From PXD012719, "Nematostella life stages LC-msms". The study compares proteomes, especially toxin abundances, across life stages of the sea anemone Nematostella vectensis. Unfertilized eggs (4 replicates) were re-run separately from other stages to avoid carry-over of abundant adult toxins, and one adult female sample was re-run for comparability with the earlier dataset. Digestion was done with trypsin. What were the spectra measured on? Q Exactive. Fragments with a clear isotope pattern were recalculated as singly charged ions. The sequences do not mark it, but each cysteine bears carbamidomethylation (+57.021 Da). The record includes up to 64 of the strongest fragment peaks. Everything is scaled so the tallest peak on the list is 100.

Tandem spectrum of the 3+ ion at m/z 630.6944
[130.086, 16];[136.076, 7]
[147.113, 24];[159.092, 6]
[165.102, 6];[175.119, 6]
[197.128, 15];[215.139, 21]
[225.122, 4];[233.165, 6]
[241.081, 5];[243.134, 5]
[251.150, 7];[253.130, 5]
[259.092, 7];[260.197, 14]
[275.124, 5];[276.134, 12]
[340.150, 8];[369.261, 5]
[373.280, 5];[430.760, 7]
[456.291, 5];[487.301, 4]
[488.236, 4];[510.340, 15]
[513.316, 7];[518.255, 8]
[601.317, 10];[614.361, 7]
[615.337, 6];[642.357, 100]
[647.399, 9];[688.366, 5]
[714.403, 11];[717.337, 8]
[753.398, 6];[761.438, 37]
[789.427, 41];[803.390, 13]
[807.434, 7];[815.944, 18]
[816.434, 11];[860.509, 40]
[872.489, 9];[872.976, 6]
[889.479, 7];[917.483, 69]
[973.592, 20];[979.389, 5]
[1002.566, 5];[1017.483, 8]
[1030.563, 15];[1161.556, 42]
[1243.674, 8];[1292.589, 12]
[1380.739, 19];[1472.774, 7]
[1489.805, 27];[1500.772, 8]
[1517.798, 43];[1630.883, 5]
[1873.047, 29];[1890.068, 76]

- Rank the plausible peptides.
  RVLSGEFQIVNHHLLK - secure

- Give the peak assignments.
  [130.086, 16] y1-NH3+;[136.076, 7] ?
[147.113, 24] y1+;[159.092, 6] ?
[165.102, 6] ?;[175.119, 6] ?
[197.128, 15] ?;[215.139, 21] ?
[225.122, 4] ?;[233.165, 6] ?
[241.081, 5] ?;[243.134, 5] ?
[251.150, 7] int HL;[253.130, 5] ?
[259.092, 7] ?;[260.197, 14] y2+
[275.124, 5] int HH;[276.134, 12] int FQ
[340.150, 8] ?;[369.261, 5] b3+
[373.280, 5] y3+;[430.760, 7] y7++
[456.291, 5] b4+;[487.301, 4] y8++
[488.236, 4] int VNHH;[510.340, 15] y4+
[513.316, 7] b5+;[518.255, 8] ?
[601.317, 10] ?;[614.361, 7] a6+
[615.337, 6] ?;[642.357, 100] b6+
[647.399, 9] y5+;[688.366, 5] ?
[714.403, 11] ?;[717.337, 8] ?
[753.398, 6] ?;[761.438, 37] y6+
[789.427, 41] b7+;[803.390, 13] ?
[807.434, 7] b14-NH3++;[815.944, 18] b14++
[816.434, 11] ?;[860.509, 40] y7+
[872.489, 9] b15++;[872.976, 6] ?
[889.479, 7] ?;[917.483, 69] b8+
[973.592, 20] y8+;[979.389, 5] ?
[1002.566, 5] ?;[1017.483, 8] ?
[1030.563, 15] b9+;[1161.556, 42] ?
[1243.674, 8] b11+;[1292.589, 12] ?
[1380.739, 19] b12+;[1472.774, 7] ?
[1489.805, 27] a13+;[1500.772, 8] b13-NH3+
[1517.798, 43] b13+;[1630.883, 5] b14+
[1873.047, 29] ?;[1890.068, 76] prec+

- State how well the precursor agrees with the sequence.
  m/z (calc) = 630.6951; error = -1.2 ppm.

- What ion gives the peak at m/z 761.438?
  m/z 761.438, ion y6+, the last 6 residues (NHHLLK), charge 1+.